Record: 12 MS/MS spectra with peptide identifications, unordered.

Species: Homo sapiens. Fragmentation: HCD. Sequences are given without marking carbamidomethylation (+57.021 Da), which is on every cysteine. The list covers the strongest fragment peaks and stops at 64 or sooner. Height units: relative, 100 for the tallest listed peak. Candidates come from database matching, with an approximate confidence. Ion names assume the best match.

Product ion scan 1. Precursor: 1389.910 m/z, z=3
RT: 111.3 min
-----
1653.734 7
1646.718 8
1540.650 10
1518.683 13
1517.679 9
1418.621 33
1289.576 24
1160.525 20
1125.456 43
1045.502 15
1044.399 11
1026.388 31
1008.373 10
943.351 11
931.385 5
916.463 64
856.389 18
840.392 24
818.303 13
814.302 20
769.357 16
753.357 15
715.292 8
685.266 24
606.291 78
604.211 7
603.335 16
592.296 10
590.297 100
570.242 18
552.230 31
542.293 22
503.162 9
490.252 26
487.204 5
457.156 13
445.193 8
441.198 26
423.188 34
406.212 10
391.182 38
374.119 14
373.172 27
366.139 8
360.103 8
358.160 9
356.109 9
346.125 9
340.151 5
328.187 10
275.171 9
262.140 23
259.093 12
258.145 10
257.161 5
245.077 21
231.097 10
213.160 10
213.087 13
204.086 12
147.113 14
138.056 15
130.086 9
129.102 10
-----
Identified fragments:
147.113 → y1
262.140 → y2
391.182 → y3
490.252 → y4
603.335 → y5
916.463 → y8
1045.502 → y9
1160.525 → y10
1289.576 → y11
1418.621 → y12
1517.679 → y13
1646.718 → y14
245.077 → b2
358.160 → b3
129.102 → y1-H2O
130.086 → y1-NH3
373.172 → y3-H2O
340.151 → b3-H2O
441.198 → b4-H2O
570.242 → b5-H2O
685.266 → b6-H2O
943.351 → b8-H2O
1044.399 → b9-H2O
328.187 → int DLV
346.125 → int TED
356.109 → int EDE-H2O
360.103 → int DED
374.119 → int EDE
445.193 → int TVED
487.204 → int IEDE
503.162 → int EDEE
1518.683 → y13 isotope
Candidates, best first:
1. Q(+0.98)DLTEDEETVEDSIIEDEDDEAEVEEDEPTDLVEDK 0.90
Modifications: deamidation on Q1; Calculated monoisotopic mass: 4166.7082 Da

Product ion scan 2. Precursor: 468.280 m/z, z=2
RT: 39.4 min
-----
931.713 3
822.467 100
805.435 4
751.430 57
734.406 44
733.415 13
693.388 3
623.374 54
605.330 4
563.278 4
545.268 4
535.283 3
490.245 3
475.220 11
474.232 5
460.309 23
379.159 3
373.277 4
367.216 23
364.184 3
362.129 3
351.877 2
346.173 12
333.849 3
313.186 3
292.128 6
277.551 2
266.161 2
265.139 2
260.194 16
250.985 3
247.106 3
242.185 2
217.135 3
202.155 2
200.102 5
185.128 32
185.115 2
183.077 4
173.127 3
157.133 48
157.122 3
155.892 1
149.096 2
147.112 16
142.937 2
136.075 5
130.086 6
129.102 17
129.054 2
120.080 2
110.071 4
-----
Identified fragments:
147.112 → y1
260.194 → y2
373.277 → y3
460.309 → y4
623.374 → y5
751.430 → y6
822.467 → y7
185.128 → b2
313.186 → b3
563.278 → b5
129.102 → y1-H2O
130.086 → y1-NH3
242.185 → y2-H2O
733.415 → y6-H2O
734.406 → y6-NH3
367.216 → y6-H2O++
805.435 → y7-NH3
545.268 → b5-H2O
157.133 → a2
535.283 → a5
200.102 → int AQ
292.128 → int QY
346.173 → int YSL-H2O
364.184 → int YSL
379.159 → int QYS
136.075 → imm. Y
Candidates, best first:
1. IAQYSLLK 0.99
Modifications: none; Calculated monoisotopic mass: 934.5488 Da

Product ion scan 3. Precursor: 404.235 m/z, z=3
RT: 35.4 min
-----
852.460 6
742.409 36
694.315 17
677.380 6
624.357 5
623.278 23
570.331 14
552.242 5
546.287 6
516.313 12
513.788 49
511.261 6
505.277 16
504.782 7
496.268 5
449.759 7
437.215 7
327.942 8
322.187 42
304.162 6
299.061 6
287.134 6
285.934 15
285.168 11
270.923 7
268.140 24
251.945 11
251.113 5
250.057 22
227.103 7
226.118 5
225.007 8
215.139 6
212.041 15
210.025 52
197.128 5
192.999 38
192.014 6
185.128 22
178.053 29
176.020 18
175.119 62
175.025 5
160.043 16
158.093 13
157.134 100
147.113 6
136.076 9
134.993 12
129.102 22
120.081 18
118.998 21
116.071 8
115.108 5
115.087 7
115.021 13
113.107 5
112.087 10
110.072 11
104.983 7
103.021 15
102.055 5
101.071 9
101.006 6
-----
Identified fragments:
175.119 → y1
304.162 → y2
516.313 → y4
742.409 → y6
449.759 → y7++
513.788 → y8++
570.331 → y9++
185.128 → b2
158.093 → y1-NH3
287.134 → y2-NH3
504.782 → y8-H2O++
505.277 → y8-NH3++
157.134 → a2
511.261 → int QRPE
101.071 → imm. Q
102.055 → imm. E
112.087 → imm. R-NH3
Candidates, best first:
1. ALQRPELVER 0.99
Modifications: none; Calculated monoisotopic mass: 1209.6830 Da

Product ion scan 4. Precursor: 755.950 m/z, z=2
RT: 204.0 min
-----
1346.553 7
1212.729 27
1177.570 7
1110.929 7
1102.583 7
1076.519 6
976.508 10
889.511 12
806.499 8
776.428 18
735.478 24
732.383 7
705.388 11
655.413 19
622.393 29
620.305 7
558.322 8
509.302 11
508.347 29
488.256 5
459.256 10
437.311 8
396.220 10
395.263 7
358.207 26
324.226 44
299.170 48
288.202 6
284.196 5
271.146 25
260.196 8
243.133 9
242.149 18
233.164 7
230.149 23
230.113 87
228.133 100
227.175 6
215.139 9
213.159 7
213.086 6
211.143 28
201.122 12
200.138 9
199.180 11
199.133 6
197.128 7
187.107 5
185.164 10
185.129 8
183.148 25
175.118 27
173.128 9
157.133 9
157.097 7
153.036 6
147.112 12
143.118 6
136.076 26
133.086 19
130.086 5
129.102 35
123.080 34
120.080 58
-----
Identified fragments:
230.113 → y2
358.207 → y3
459.256 → y4
558.322 → y5
705.388 → y6
776.428 → y7
889.511 → y8
1212.729 → y11
228.133 → b2
299.170 → b3
396.220 → b4
509.302 → b5
622.393 → b6
735.478 → b7
806.499 → b8
213.086 → y2-NH3
200.138 → a2
157.133 → int LA-CO
173.128 → int VT-CO
183.148 → int PL-CO
185.129 → int LA
199.180 → int LL-CO
201.122 → int VT
211.143 → int PL
227.175 → int LL
230.149 → int TK
324.226 → int PLL
395.263 → int LAPL
437.311 → int PLLL
508.347 → int PLLLA
655.413 → int PLLLAF
120.080 → imm. F
Candidates, best first:
1. (+43.01)-ALAPLLLAFVTKPN 0.99
Modifications: carbamylation on the N-terminus; Calculated monoisotopic mass: 1509.8919 Da

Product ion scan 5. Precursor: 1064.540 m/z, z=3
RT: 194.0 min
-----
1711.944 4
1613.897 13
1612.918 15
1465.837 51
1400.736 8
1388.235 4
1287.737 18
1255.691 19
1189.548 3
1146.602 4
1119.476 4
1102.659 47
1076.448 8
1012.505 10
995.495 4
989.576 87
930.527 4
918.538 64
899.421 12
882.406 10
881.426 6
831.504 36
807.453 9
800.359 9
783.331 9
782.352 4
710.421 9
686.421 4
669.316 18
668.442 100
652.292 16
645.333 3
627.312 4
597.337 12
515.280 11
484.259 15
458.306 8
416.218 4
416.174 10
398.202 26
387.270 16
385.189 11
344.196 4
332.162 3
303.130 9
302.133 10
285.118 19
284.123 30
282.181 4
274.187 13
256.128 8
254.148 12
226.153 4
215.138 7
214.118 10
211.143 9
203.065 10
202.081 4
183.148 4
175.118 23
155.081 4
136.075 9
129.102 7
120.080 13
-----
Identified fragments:
175.118 → y1
274.187 → y2
387.270 → y3
458.306 → y4
668.442 → y6
831.504 → y7
918.538 → y8
989.576 → y9
1102.659 → y10
1287.737 → y12
302.133 → b3
284.123 → b3-H2O
155.081 → int PG
183.148 → int PL-CO
211.143 → int PL
254.148 → int PGV
282.181 → int PLA
344.196 → int MVL
385.189 → int PGVM
484.259 → int PGVMV
597.337 → int PGVMVL
136.075 → imm. Y
Candidates, best first:
1. SVN(+0.98)PGVMVLLGCGALSSTCGQLASYPLALVR 0.90
Modifications: deamidation on N3; Calculated monoisotopic mass: 3190.6189 Da

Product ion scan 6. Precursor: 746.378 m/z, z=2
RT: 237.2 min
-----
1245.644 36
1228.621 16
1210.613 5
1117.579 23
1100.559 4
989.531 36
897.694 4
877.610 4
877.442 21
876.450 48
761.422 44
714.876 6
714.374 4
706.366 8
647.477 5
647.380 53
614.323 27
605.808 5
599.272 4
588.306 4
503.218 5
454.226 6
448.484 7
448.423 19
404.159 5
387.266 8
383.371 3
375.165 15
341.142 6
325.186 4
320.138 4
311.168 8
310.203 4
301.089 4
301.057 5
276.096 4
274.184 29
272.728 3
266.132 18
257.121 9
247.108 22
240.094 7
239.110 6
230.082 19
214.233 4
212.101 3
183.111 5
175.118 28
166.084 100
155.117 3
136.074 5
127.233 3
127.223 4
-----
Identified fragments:
175.118 → y1
274.184 → y2
387.266 → y3
647.380 → y5
761.422 → y6
876.450 → y7
989.531 → y8
1117.579 → y9
1245.644 → y10
247.108 → b2
375.165 → b3
503.218 → b4
1100.559 → y9-NH3
1228.621 → y10-NH3
614.323 → y10-H2O++
183.111 → b2-CH4SO
311.168 → b3-CH4SO
599.272 → b5-NH3
714.374 → p-CH4SO++
212.101 → int NP
257.121 → int QQ
276.096 → int M(+15.99)Q
136.074 → imm. Y
714.876 → p-CH4SO++ isotope
Candidates, best first:
1. VM(+15.99)QQLDNPYIVR 0.99
Modifications: oxidation on M2; Calculated monoisotopic mass: 1490.7551 Da

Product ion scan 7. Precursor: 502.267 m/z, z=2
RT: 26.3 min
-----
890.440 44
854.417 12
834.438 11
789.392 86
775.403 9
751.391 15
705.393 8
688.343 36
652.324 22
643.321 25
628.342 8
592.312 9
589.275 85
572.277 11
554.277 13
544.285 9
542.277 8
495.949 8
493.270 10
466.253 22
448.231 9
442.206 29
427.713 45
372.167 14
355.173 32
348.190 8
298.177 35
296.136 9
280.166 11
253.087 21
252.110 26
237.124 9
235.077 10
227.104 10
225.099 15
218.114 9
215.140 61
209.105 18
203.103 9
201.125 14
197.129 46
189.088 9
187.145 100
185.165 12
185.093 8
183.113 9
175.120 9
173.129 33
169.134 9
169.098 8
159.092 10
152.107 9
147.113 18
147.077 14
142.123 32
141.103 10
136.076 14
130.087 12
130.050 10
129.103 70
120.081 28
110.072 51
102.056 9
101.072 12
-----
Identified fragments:
147.077 → y1
218.114 → y2
355.173 → y3
442.206 → y4
589.275 → y5
688.343 → y6
789.392 → y7
890.440 → y8
215.140 → b2
130.050 → y1-NH3
197.129 → b2-H2O
298.177 → b3-H2O
187.145 → a2
173.129 → int TV-CO
183.113 → int TV-H2O
185.093 → int TT-H2O
201.125 → int TV
203.103 → int TT
209.105 → int HA
225.099 → int SH
296.136 → int SHA
372.167 → int FSH
101.072 → imm. Q
110.072 → imm. H
120.081 → imm. F
Candidates, best first:
1. ITTVFSHAQ 0.99
Modifications: none; Calculated monoisotopic mass: 1002.5134 Da

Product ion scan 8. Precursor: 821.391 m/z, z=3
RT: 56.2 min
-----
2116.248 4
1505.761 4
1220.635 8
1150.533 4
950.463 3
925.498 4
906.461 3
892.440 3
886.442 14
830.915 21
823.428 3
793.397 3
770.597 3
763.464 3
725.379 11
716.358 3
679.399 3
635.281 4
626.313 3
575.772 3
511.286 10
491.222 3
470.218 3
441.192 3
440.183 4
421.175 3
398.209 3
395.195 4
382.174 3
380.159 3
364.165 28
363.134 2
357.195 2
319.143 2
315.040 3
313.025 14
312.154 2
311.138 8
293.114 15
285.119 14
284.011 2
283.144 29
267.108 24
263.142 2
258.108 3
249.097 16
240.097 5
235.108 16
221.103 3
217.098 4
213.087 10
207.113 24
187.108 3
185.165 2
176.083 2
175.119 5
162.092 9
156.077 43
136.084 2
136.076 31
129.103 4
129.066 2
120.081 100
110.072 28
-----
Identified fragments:
156.077 → y1
285.119 → y2
398.209 → y3
511.286 → y4
626.313 → y5
725.379 → y6
925.498 → y8
1220.635 → y11
830.915 → y15++
235.108 → b2
382.174 → b3
267.108 → y2-H2O
886.442 → y16-NH3++
950.463 → y17-H2O++
217.098 → b2-H2O
364.165 → b3-H2O
207.113 → a2
213.087 → int PD
240.097 → int EQ-H2O
258.108 → int EQ
283.144 → int FY-CO
293.114 → int YE
311.138 → int FY
312.154 → int PDV
421.175 → int YEQ
440.183 → int FYE
635.281 → int PDVEGH
110.072 → imm. H
120.081 → imm. F
136.076 → imm. Y
Candidates, best first:
1. FSFYEQPDVEGHTSIVDLIEH 0.99
Modifications: none; Calculated monoisotopic mass: 2461.1438 Da

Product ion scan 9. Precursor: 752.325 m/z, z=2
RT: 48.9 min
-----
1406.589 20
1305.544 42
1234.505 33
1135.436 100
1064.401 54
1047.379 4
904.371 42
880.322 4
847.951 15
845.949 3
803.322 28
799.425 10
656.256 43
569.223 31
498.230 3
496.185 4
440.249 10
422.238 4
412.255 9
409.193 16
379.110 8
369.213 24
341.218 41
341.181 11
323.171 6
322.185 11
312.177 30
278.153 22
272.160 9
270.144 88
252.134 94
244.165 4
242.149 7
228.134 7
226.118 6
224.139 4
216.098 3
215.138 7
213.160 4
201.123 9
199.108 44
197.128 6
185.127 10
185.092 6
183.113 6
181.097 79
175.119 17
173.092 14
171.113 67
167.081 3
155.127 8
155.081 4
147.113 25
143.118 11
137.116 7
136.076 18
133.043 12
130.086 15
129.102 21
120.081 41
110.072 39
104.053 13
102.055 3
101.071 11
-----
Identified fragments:
147.113 → y1
278.153 → y2
409.193 → y3
569.223 → y4
656.256 → y5
803.322 → y6
904.371 → y7
1064.401 → y8
1135.436 → y9
1234.505 → y10
1305.544 → y11
1406.589 → y12
199.108 → b2
270.144 → b3
369.213 → b4
440.249 → b5
129.102 → y1-H2O
130.086 → y1-NH3
1047.379 → y8-NH3
181.097 → b2-H2O
252.134 → b3-H2O
422.238 → b5-H2O
171.113 → a2
242.149 → a3
341.218 → a4
412.255 → a5
155.081 → int TA-H2O
173.092 → int TA
272.160 → int TAV
379.110 → int SCM
496.185 → int CTFS
104.053 → imm. M
120.081 → imm. F
133.043 → imm. C(cam)
Candidates, best first:
1. PTAVACTFSCMMK 0.99
Modifications: only the fixed ones; Calculated monoisotopic mass: 1502.6390 Da

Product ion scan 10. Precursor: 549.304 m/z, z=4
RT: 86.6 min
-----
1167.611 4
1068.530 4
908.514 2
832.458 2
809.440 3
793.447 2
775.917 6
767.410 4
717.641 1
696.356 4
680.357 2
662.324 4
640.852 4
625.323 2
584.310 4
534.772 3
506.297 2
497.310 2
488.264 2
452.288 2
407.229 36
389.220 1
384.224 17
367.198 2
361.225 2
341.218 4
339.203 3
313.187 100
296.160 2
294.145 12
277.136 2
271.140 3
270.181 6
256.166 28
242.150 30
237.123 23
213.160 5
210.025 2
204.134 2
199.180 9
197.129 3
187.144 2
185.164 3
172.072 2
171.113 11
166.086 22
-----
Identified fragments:
204.134 → y2
488.264 → y4
625.323 → y5
696.356 → y6
809.440 → y7
908.514 → y8
1068.530 → y9
534.772 → y9++
1167.611 → y10
584.310 → y10++
640.852 → y11++
775.917 → y14++
832.458 → y15++
767.410 → y14-NH3++
Candidates, best first:
1. NFRLLGNVLVCVLAHHFGK 0.90
Modifications: only the fixed ones; Calculated monoisotopic mass: 2193.1993 Da

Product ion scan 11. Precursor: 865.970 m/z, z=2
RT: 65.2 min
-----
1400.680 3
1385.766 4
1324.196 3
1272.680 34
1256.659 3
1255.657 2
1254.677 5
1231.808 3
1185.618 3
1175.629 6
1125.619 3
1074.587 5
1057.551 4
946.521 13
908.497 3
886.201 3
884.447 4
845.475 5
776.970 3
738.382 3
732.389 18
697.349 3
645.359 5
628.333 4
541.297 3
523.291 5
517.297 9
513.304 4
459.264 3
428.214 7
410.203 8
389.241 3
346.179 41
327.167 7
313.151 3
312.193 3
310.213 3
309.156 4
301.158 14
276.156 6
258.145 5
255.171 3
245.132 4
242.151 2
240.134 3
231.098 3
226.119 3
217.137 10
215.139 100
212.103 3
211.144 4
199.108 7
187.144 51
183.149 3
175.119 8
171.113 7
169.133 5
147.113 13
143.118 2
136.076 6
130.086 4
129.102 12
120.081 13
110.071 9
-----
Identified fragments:
147.113 → y1
276.156 → y2
389.241 → y3
517.297 → y5
645.359 → y6
732.389 → y7
845.475 → y8
946.521 → y9
1074.587 → y10
1175.629 → y11
1272.680 → y12
1385.766 → y13
215.139 → b2
346.179 → b3
459.264 → b4
129.102 → y1-H2O
130.086 → y1-NH3
258.145 → y2-H2O
628.333 → y6-NH3
1057.551 → y10-NH3
1254.677 → y12-H2O
1255.657 → y12-NH3
187.144 → a2
171.113 → int PT-CO
183.149 → int LP-CO
199.108 → int PT
211.144 → int LP
217.137 → int LM-CO
242.151 → int GAI
245.132 → int LM
309.156 → int PTQ-H2O
312.193 → int LPT
327.167 → int PTQ
428.214 → int PTQT
541.297 → int PTQTI
1256.659 → y12-NH3 isotope
Candidates, best first:
1. TLMLPTQTISQGAIEK 0.99
Modifications: none; Calculated monoisotopic mass: 1729.9284 Da

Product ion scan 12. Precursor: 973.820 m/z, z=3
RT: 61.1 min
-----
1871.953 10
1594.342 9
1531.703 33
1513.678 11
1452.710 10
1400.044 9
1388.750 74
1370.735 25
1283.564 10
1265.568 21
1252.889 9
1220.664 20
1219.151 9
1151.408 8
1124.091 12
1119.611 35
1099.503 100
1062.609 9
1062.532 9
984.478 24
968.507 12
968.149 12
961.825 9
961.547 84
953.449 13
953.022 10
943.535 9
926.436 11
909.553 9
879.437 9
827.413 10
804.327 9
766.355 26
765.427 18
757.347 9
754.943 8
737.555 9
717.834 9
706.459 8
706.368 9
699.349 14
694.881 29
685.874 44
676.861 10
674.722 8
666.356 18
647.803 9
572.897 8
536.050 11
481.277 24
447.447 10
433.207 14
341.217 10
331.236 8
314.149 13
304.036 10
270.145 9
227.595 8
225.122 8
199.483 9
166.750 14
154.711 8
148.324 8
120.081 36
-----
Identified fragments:
666.356 → y6
765.427 → y7
961.547 → y9
481.277 → y9++
1119.611 → y11
1220.664 → y12
1388.750 → y14
694.881 → y14++
968.507 → y19++
699.349 → b6
984.478 → b9
1099.503 → b10
1531.703 → b14
766.355 → b14++
943.535 → y9-H2O
1370.735 → y14-H2O
685.874 → y14-H2O++
1265.568 → b12-H2O
1513.678 → b14-H2O
757.347 → b14-H2O++
968.149 → p-NH3+++
270.145 → int TPA
433.207 → int PSFT
120.081 → imm. F
Candidates, best first:
1. HLSFDVDGLDPSFTPATGTPVVGGLTYR 0.90
Modifications: none; Calculated monoisotopic mass: 2918.4450 Da